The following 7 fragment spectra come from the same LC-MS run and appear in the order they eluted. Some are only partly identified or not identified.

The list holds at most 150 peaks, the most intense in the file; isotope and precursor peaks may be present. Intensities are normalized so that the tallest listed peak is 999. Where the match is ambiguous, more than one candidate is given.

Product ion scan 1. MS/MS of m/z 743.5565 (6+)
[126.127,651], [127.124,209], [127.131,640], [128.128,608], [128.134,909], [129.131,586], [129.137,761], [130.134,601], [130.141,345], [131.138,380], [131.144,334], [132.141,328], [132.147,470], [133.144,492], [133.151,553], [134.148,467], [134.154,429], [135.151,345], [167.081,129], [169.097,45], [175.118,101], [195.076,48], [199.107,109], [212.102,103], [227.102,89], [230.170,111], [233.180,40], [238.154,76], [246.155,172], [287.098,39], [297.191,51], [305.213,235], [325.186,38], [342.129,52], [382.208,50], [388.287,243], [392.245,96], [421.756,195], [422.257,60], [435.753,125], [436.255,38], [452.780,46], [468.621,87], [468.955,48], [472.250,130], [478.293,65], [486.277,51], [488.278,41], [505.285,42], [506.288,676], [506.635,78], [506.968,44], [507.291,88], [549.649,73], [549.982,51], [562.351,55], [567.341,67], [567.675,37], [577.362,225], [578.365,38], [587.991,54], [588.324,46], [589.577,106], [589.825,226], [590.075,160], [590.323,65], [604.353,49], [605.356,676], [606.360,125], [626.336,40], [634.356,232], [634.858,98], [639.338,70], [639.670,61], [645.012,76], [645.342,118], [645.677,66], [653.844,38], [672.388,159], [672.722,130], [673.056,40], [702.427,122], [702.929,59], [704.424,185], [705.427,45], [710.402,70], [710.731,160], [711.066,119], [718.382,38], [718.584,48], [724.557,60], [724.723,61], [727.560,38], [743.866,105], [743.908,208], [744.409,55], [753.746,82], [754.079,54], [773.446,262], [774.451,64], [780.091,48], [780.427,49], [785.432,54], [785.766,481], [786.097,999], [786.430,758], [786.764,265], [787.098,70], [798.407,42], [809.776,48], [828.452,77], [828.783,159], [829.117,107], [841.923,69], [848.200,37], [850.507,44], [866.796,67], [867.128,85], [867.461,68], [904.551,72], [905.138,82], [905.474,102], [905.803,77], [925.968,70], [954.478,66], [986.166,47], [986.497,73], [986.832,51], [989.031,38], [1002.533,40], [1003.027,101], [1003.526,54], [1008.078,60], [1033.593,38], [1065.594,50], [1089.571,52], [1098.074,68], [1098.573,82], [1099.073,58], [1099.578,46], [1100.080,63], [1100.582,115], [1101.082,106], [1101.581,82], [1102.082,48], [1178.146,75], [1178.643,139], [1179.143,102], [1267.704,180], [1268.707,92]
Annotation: 175.118 = y1 +R, 246.155 = y2 +A, 472.250 = y4 +PE, 904.551 = y5 +K[+304.2071], 452.780 = y5²⁺, 1033.593 = y6 +E, 1267.704 = y8 +PH, 634.356 = y8²⁺, 850.507 = y9²⁺ +K[+304.2071], 567.341 = y9³⁺, 1008.078 = y12²⁺ +SVE, 672.388 = y12³⁺, 710.402 = y13³⁺ +N, 1178.146 = y15²⁺ +PE, 785.766 = y15³⁺, 828.452 = y17³⁺ +GA, 392.245 = b1 +[+304.2071]-S, 506.288 = b2 +N, 605.356 = b3 +V, 704.424 = b4 +V, 488.278 = b2-H2O, 773.446 = b5-H3PO4, 702.427 = b8-H3PO4²⁺, 1002.533 = b14-H3PO4²⁺, 478.293 = a2, 577.362 = a3, 169.097 = AP internal, 199.107 = PT internal, 227.102 = PE internal, 287.098 = DNG internal, 562.351 = EK[+304.2071] internal, 798.407 = S[+79.9663]PTK[+304.2071] internal, 305.213 = whole tag, 126.127 = reporter ion, 127.124 = reporter ion, 127.131 = reporter ion, 128.128 = reporter ion, 128.134 = reporter ion, 129.131 = reporter ion, 129.137 = reporter ion, 130.134 = reporter ion, 130.141 = reporter ion, 131.138 = reporter ion, 131.144 = reporter ion, 132.141 = reporter ion, 132.147 = reporter ion, 133.144 = reporter ion, 133.151 = reporter ion, 134.148 = reporter ion, 134.154 = reporter ion, 135.151 = reporter ion, 507.291 = b2 isotope, 567.675 = y9³⁺ isotope, 578.365 = a3 isotope, 606.360 = b3 isotope, 634.858 = y8²⁺ isotope, 672.722 = y12³⁺ isotope, 673.056 = y12³⁺ 2nd isotope, 702.929 = b8-H3PO4²⁺ isotope, 705.427 = b4 isotope, 710.731 = y13³⁺ isotope, 711.066 = y13³⁺ 2nd isotope, 774.451 = b5-H3PO4 isotope, 786.097 = y15³⁺ isotope, 786.430 = y15³⁺ 2nd isotope, 786.764 = y15³⁺ 3rd isotope, 828.783 = y17³⁺ isotope, 829.117 = y17³⁺ 2nd isotope, 1178.643 = y15²⁺ isotope, 1179.143 = y15²⁺ 2nd isotope, 1268.707 = y8 isotope
ID: [+304.2071]-SNVVS[+79.9663]PTK[+304.2071]NEDNGAPENSVEK[+304.2071]PHEK[+304.2071]PEAR
Match confidence: high
Not ruled out: -
Molecular formula: C163[13C]28H312N45[15N]8O65P
Error: -5.0 ppm
Share of listed intensity explained: 75%
Cleavages seen: 15 of 28
Order not fixed by the main ion series: S5-N12, G13-A14, P15-E16, S18-E20, P22-H23, P26-E27

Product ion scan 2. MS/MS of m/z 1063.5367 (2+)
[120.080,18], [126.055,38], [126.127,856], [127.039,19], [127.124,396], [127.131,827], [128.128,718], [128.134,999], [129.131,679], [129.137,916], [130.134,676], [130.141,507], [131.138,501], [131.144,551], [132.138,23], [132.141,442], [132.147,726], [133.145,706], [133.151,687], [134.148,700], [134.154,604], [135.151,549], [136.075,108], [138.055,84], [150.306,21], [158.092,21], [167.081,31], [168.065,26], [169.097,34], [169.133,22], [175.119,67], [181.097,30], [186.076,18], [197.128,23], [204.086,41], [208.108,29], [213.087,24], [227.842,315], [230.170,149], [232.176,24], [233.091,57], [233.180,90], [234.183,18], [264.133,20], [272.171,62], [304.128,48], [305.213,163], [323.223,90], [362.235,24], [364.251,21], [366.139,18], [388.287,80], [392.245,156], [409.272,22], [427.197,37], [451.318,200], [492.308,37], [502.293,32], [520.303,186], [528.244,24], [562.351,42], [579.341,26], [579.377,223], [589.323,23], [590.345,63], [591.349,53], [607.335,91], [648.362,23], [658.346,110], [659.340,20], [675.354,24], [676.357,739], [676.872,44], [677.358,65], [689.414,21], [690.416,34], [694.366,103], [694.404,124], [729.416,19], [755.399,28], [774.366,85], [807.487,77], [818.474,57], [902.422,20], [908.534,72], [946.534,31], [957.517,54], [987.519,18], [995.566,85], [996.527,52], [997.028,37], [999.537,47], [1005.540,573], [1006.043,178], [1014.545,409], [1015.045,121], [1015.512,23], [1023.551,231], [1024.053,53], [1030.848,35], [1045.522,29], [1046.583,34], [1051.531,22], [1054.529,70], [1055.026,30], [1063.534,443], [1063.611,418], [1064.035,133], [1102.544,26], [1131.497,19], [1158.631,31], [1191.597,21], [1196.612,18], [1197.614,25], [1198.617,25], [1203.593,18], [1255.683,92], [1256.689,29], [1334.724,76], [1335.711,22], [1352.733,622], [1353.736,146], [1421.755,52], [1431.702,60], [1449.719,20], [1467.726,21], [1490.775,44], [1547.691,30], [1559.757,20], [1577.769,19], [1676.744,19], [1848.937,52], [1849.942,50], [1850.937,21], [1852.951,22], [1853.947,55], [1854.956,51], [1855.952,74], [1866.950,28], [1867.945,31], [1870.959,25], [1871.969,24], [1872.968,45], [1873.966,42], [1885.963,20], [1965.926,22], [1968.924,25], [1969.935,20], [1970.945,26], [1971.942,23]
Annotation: 451.318 = y1 +K[+304.2071], 579.377 = y2 +Q, 694.404 = y3 +D, 807.487 = y4 +I, 908.534 = y5 +T, 995.566 = y6 +S, 1158.631 = y7 +Y, 1255.683 = y8 +P, 1352.733 = y9 +P, 676.872 = y9²⁺, 392.245 = b1 +[+304.2071]-S, 520.303 = b2 +Q, 607.335 = b3 +S, 1131.497 = b7, 1547.691 = b11, 562.351 = y2-NH3, 1334.724 = y9-H2O, 1335.711 = y9-NH3, 1421.755 = y10-H3PO4, 502.293 = b2-H2O, 589.323 = b3-H2O, 676.357 = b4-H3PO4, 1449.719 = b11-H3PO4, 1577.769 = b12-H3PO4, 364.251 = a1, 492.308 = a2, 579.341 = a3, 1014.545 = precursor-H3PO4²⁺, 1054.529 = precursor-H2O²⁺, 1063.534 = precursor²⁺, 659.340 = PPYSTI internal, 136.075 = Imm-Y, 305.213 = whole tag, 126.127 = reporter ion, 127.124 = reporter ion, 127.131 = reporter ion, 128.128 = reporter ion, 128.134 = reporter ion, 129.131 = reporter ion, 129.137 = reporter ion, 130.134 = reporter ion, 130.141 = reporter ion, 131.138 = reporter ion, 131.144 = reporter ion, 132.138 = reporter ion, 132.141 = reporter ion, 132.147 = reporter ion, 133.145 = reporter ion, 133.151 = reporter ion, 134.148 = reporter ion, 134.154 = reporter ion, 135.151 = reporter ion, 677.358 = b4-H3PO4 isotope, 1015.045 = precursor-H3PO4²⁺ isotope, 1055.026 = precursor-H2O²⁺ isotope, 1064.035 = precursor²⁺ isotope, 1256.689 = y8 isotope, 1353.736 = y9 isotope
ID: [+304.2071]-SQSS[+79.9663]PPYSTIDQK[+304.2071]
Match confidence: high
Not ruled out: -
Molecular formula: C77[13C]14H147N18[15N]4O33P
Error: -0.1 ppm
Share of listed intensity explained: 77%
Cleavages seen: 12 of 12
Order not fixed by the main ion series: none

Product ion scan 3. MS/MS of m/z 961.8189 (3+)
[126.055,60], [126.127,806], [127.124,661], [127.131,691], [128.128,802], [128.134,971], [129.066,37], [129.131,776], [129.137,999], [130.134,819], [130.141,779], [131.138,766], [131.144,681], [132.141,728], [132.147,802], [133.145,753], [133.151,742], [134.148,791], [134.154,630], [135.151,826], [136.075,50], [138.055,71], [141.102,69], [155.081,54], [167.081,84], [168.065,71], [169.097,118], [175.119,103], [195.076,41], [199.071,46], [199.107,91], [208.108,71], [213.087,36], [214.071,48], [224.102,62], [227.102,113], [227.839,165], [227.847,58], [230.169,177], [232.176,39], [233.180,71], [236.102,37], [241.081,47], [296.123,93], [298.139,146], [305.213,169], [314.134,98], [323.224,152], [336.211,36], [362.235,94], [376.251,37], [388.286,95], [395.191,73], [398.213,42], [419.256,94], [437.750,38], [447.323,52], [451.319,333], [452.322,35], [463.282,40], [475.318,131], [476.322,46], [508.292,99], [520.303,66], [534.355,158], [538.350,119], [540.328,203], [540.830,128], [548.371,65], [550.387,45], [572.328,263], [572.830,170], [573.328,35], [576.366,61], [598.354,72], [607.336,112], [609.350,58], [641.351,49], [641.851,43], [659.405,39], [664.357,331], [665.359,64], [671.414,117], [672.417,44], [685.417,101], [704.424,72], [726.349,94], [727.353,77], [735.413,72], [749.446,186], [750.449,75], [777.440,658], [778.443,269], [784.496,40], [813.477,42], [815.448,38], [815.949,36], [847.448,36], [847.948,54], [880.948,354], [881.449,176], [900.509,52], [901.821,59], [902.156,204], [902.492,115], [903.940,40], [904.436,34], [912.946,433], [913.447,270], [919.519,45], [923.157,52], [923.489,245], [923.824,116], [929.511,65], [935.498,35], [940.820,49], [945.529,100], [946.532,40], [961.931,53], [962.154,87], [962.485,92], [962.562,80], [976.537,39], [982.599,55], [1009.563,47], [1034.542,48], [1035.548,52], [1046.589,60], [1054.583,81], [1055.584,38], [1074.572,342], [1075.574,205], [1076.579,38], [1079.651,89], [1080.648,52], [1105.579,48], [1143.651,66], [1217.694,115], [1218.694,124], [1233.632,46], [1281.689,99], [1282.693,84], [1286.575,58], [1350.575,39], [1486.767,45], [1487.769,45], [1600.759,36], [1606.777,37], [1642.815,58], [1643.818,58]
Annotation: 451.319 = y1 +K[+304.2071], 598.354 = y2 +M[+15.9949], 735.413 = y3 +H, 1046.589 = y6 +PTL, 1143.651 = y7 +P, 572.328 = y7²⁺, 419.256 = b1 +[+304.2071]-N, 520.303 = b2 +T, 607.336 = b3 +S, 664.357 = b4 +G, 777.440 = b5 +L, 945.529 = b7 +PA, 1074.572 = b8 +E, 1486.767 = b12, 534.355 = y2-CH4SO, 671.414 = y3-CH4SO, 784.496 = y4-CH4SO, 982.599 = y6-CH4SO, 1079.651 = y7-CH4SO, 540.328 = y7-CH4SO²⁺, 1642.815 = b14-H3PO4, 749.446 = a5, 296.123 = PES-H2O internal, 298.139 = PAE internal, 314.134 = PES internal, 395.191 = PAEP internal, 305.213 = whole tag, 126.127 = reporter ion, 127.124 = reporter ion, 127.131 = reporter ion, 128.128 = reporter ion, 128.134 = reporter ion, 129.131 = reporter ion, 129.137 = reporter ion, 130.134 = reporter ion, 130.141 = reporter ion, 131.138 = reporter ion, 131.144 = reporter ion, 132.141 = reporter ion, 132.147 = reporter ion, 133.145 = reporter ion, 133.151 = reporter ion, 134.148 = reporter ion, 134.154 = reporter ion, 135.151 = reporter ion, 452.322 = y1 isotope, 540.830 = y7-CH4SO²⁺ isotope, 572.830 = y7²⁺ isotope, 573.328 = y7²⁺ 2nd isotope, 665.359 = b4 isotope, 672.417 = y3-CH4SO isotope, 750.449 = a5 isotope, 778.443 = b5 isotope, 946.532 = b7 isotope, 1075.574 = b8 isotope, 1076.579 = b8 2nd isotope, 1080.648 = y7-CH4SO isotope, 1487.769 = b12 isotope, 1643.818 = b14-H3PO4 isotope
ID: [+304.2071]-NTSGLPAEPESVSS[+79.9663]PPTLHM[+15.9949]K[+304.2071]
Match confidence: medium
Not ruled out: [+304.2071]-NTSGLPAEPESVS[+79.9663]SPPTLHM[+15.9949]K[+304.2071], very low; [+304.2071]-NTSGLPAEPES[+79.9663]VSSPPTLHM[+15.9949]K[+304.2071], very low
The fragments leave the site open.

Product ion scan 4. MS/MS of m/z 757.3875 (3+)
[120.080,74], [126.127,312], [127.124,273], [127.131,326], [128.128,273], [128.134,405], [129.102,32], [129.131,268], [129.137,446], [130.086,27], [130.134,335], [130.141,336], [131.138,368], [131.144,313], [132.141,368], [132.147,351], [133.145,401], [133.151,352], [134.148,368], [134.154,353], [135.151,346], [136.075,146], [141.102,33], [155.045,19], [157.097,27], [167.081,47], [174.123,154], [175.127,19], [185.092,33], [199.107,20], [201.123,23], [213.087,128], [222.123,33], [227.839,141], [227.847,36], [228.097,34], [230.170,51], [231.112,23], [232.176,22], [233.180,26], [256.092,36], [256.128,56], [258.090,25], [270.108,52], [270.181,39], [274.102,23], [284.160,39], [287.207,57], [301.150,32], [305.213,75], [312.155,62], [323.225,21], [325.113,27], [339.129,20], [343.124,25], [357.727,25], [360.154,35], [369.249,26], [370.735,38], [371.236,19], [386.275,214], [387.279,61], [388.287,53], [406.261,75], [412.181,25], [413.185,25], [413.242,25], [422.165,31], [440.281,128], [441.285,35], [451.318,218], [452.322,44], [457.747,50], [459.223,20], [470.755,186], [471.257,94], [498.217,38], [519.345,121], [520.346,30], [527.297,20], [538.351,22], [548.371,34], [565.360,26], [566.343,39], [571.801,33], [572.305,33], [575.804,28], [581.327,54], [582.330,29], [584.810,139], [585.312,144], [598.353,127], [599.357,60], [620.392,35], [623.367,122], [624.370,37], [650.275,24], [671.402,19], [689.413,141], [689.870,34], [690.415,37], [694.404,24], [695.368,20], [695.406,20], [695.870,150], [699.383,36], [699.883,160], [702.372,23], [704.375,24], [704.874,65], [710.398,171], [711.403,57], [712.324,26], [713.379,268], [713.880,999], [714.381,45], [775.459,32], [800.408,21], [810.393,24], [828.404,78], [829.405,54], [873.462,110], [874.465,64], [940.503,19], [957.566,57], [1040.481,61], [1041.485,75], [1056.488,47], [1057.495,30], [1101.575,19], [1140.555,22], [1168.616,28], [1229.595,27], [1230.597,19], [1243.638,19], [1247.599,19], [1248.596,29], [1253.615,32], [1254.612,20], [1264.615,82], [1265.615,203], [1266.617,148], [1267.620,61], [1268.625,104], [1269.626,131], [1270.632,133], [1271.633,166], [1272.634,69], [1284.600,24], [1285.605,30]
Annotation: 451.318 = y1 +K[+304.2071], 566.343 = y2 +D, 623.367 = y3 +G, 710.398 = y4 +S, 873.462 = y5 +Y, 1101.575 = y7 +DI, 406.261 = b1 +[+304.2071]-T, 519.345 = b2 +L, 620.392 = b3 +T, 1056.488 = b7, 1284.600 = b9 +LD, 689.413 = b4-H3PO4, 136.075 = Imm-Y, 305.213 = whole tag, 126.127 = reporter ion, 127.124 = reporter ion, 127.131 = reporter ion, 128.128 = reporter ion, 128.134 = reporter ion, 129.131 = reporter ion, 129.137 = reporter ion, 130.134 = reporter ion, 130.141 = reporter ion, 131.138 = reporter ion, 131.144 = reporter ion, 132.141 = reporter ion, 132.147 = reporter ion, 133.145 = reporter ion, 133.151 = reporter ion, 134.148 = reporter ion, 134.154 = reporter ion, 135.151 = reporter ion, 452.322 = y1 isotope, 520.346 = b2 isotope, 624.370 = y3 isotope, 690.415 = b4-H3PO4 isotope, 711.403 = y4 isotope, 874.465 = y5 isotope, 1057.495 = b7 isotope, 1285.605 = b9 isotope
ID: [+304.2071]-TLTS[+79.9663]PGDLDIYSGDK[+304.2071]
Match confidence: high
Not ruled out: -
Molecular formula: C84[13C]14H159N18[15N]4O36P
Error: +1.3 ppm
Share of listed intensity explained: 53%
Cleavages seen: 11 of 14
Order not fixed by the main ion series: S4-D7

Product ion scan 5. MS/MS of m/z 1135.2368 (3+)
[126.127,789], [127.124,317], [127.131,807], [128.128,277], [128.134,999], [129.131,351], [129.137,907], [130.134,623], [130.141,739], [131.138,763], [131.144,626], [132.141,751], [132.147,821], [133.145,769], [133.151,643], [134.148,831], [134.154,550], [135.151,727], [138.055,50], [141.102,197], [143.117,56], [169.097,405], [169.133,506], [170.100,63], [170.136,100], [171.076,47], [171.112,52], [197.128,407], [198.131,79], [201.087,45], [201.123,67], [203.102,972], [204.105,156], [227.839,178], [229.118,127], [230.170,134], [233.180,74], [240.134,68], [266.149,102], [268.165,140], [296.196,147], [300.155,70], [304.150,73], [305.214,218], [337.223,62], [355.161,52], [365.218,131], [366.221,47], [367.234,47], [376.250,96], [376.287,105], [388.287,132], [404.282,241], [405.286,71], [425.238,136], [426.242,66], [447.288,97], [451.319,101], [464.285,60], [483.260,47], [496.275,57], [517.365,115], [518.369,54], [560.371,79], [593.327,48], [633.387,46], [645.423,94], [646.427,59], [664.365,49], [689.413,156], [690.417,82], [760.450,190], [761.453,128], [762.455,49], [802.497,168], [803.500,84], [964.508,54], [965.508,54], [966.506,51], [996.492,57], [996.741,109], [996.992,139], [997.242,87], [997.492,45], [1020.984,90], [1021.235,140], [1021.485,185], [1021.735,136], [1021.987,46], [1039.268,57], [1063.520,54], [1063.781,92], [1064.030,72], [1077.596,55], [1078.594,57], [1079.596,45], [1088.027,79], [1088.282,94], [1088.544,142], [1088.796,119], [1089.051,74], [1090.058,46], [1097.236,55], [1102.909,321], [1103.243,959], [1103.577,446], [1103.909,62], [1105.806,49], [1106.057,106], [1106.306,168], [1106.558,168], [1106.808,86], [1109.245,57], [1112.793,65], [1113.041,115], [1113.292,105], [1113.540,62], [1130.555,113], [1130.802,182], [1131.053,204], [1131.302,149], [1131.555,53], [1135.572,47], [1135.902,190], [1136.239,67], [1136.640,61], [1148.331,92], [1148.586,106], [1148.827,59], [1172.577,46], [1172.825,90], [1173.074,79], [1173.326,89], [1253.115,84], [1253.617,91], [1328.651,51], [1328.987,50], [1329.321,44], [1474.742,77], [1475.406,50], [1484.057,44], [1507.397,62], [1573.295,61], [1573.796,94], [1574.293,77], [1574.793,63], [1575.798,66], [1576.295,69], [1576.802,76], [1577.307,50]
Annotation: 451.319 = y1 +K[+304.2071], 1113.041 = y16²⁺, 376.250 = b1 +[+304.2071]-A, 447.288 = b2 +A, 560.371 = b3 +I, 689.413 = b4 +E, 802.497 = b5 +L, 305.214 = whole tag, 126.127 = reporter ion, 127.124 = reporter ion, 127.131 = reporter ion, 128.128 = reporter ion, 128.134 = reporter ion, 129.131 = reporter ion, 129.137 = reporter ion, 130.134 = reporter ion, 130.141 = reporter ion, 131.138 = reporter ion, 131.144 = reporter ion, 132.141 = reporter ion, 132.147 = reporter ion, 133.145 = reporter ion, 133.151 = reporter ion, 134.148 = reporter ion, 134.154 = reporter ion, 135.151 = reporter ion, 690.417 = b4 isotope, 803.500 = b5 isotope, 1113.540 = y16²⁺ isotope
ID: [+304.2071]-AAIELPS[+79.9663]LEVLSDQEEDREQC[+57.0215]GVK[+304.2071]
Match confidence: fairly high
Not ruled out: -
Molecular formula: C129[13C]14H238N33[15N]4O53PS
Error: +0.3 ppm
Share of listed intensity explained: 49%
Cleavages seen: 7 of 23
Order not fixed by the main ion series: P6-L8, E9-V23

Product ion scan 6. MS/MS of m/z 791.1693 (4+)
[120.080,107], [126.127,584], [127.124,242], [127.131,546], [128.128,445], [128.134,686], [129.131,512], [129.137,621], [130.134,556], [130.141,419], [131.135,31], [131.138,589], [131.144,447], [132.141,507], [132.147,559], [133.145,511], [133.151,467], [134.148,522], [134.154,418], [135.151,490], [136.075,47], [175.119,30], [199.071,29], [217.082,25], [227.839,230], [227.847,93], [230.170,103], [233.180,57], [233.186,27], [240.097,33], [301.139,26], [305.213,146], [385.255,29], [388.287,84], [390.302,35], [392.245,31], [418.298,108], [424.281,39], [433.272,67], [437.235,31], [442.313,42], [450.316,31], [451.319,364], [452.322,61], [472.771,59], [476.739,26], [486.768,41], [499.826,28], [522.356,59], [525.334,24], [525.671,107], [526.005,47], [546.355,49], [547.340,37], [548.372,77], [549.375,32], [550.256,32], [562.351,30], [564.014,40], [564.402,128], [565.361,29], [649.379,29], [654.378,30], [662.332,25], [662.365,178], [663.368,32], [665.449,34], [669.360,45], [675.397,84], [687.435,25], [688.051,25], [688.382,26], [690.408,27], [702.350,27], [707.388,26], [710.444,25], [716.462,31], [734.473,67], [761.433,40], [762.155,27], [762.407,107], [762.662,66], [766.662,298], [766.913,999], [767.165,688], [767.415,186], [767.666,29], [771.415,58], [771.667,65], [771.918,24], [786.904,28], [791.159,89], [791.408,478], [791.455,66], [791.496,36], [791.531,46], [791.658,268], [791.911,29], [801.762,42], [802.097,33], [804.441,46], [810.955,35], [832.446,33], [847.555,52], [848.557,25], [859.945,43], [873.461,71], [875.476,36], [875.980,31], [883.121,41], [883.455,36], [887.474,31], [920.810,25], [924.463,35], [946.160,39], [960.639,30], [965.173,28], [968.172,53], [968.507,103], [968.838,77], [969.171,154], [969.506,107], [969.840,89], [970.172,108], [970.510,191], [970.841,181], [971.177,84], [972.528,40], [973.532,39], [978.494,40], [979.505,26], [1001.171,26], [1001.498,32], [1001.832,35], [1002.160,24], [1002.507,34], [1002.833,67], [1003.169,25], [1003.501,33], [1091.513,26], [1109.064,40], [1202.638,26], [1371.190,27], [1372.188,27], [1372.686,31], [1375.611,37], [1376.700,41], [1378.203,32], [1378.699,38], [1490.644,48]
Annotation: 451.319 = y1 +K[+304.2071], 564.402 = y2 +L, 665.449 = y3 +T, 832.446 = y4 +S[+79.9663], 433.272 = b1 +[+304.2071]-Q, 546.355 = b2 +L, 675.397 = b3 +E, 804.441 = b4 +E, 859.945 = b9²⁺, 924.463 = b10²⁺ +E, 1109.064 = b13²⁺ +QQL, 734.473 = y4-H3PO4, 847.555 = y5-H3PO4, 424.281 = y5-H3PO4²⁺, 960.639 = y6-H3PO4, 873.461 = b5-H3PO4, 972.528 = b6-H3PO4, 810.955 = b9-H3PO4²⁺, 875.476 = b10-H3PO4²⁺, 786.904 = precursor-NH3⁴⁺, 649.379 = SEK[+304.2071] internal, 690.408 = K[+304.2071]EQ internal, 305.213 = whole tag, 126.127 = reporter ion, 127.124 = reporter ion, 127.131 = reporter ion, 128.128 = reporter ion, 128.134 = reporter ion, 129.131 = reporter ion, 129.137 = reporter ion, 130.134 = reporter ion, 130.141 = reporter ion, 131.135 = reporter ion, 131.138 = reporter ion, 131.144 = reporter ion, 132.141 = reporter ion, 132.147 = reporter ion, 133.145 = reporter ion, 133.151 = reporter ion, 134.148 = reporter ion, 134.154 = reporter ion, 135.151 = reporter ion, 452.322 = y1 isotope, 848.557 = y5-H3PO4 isotope, 875.980 = b10-H3PO4²⁺ isotope, 973.532 = b6-H3PO4 isotope
ID: [+304.2071]-QLEES[+79.9663]VSEK[+304.2071]EQQLLS[+79.9663]TLK[+304.2071]
Match confidence: high
Not ruled out: -
Molecular formula: C113[13C]21H230N26[15N]6O49P2
Error: -0.3 ppm
Share of listed intensity explained: 57%
Cleavages seen: 11 of 17
Order not fixed by the main ion series: S5-K9, Q11-L13

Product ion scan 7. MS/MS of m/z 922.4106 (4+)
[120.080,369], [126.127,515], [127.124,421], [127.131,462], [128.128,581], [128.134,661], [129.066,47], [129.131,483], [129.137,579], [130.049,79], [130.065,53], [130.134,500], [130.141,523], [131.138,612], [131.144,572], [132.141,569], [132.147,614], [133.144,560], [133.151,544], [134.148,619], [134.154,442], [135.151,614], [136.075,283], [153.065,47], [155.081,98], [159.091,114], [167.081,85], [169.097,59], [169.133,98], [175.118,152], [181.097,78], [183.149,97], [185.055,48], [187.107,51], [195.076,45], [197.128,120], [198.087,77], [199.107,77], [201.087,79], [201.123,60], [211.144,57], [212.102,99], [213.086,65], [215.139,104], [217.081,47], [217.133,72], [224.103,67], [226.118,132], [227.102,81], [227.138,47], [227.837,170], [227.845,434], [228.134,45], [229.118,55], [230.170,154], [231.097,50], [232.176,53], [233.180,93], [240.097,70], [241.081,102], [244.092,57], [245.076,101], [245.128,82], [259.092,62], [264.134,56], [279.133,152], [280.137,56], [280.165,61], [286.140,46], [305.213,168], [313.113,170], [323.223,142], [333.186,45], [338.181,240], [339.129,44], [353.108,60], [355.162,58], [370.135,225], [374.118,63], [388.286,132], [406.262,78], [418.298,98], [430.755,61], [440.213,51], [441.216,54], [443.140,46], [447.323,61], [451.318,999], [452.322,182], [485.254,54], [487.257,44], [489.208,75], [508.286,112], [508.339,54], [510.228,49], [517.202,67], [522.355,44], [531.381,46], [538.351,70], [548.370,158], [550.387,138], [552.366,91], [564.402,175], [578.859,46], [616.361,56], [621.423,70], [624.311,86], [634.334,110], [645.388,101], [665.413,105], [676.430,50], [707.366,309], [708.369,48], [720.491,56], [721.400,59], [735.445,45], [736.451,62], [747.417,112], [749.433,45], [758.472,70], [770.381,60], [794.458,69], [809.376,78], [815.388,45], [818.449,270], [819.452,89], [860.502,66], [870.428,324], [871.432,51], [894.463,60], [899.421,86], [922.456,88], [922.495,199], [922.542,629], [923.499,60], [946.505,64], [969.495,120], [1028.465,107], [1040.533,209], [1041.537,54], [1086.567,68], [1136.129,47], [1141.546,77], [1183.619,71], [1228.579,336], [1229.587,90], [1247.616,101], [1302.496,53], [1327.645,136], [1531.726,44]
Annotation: 175.118 = y1 +R, 508.286 = y4 +SFV, 721.400 = y6 +NV, 818.449 = y7 +P, 946.505 = y8 +Q, 1247.616 = y11 +PGM[+15.9949], 624.311 = y11²⁺, 406.262 = b1 +[+304.2071]-T, 707.366 = b3 +WD, 870.428 = b4 +Y, 969.495 = b5 +V, 1040.533 = b6 +A, 1086.567 = y10-CH4SO, 1183.619 = y11-CH4SO, 374.118 = EDE internal, 487.257 = PFLE internal, 120.080 = Imm-F, 136.075 = Imm-Y, 159.091 = Imm-W, 305.213 = whole tag, 126.127 = reporter ion, 127.124 = reporter ion, 127.131 = reporter ion, 128.128 = reporter ion, 128.134 = reporter ion, 129.131 = reporter ion, 129.137 = reporter ion, 130.134 = reporter ion, 130.141 = reporter ion, 131.138 = reporter ion, 131.144 = reporter ion, 132.141 = reporter ion, 132.147 = reporter ion, 133.144 = reporter ion, 133.151 = reporter ion, 134.148 = reporter ion, 134.154 = reporter ion, 135.151 = reporter ion, 708.369 = b3 isotope, 819.452 = y7 isotope, 871.432 = b4 isotope, 1041.537 = b6 isotope
ID: [+304.2071]-TWDYVAPFLES[+79.9663]EDEEDEPGM[+15.9949]QPNVSFVR
Match confidence: fairly high
Not ruled out: -
Molecular formula: C154[13C]7H234N35[15N]2O58PS
Error: +0.0 ppm
Share of listed intensity explained: 55%
Cleavages seen: 11 of 27
Order not fixed by the main ion series: W2-D3, P7-E17, P18-M20, N23-V24, S25-V27

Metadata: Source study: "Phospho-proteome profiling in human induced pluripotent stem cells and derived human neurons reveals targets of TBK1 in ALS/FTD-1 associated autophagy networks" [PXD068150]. The sample analysed here came from Homo sapiens. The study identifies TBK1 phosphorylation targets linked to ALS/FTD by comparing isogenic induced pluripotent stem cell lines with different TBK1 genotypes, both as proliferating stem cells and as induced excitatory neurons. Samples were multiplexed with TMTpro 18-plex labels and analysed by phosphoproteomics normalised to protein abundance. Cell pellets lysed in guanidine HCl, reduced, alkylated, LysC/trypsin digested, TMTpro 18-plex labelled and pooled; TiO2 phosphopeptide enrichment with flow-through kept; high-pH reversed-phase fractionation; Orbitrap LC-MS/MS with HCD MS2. Sample details: method: TMTpro 18-plex, Orbitrap HCD MS2. Digestion protease: trypsin. Fragmentation by HCD.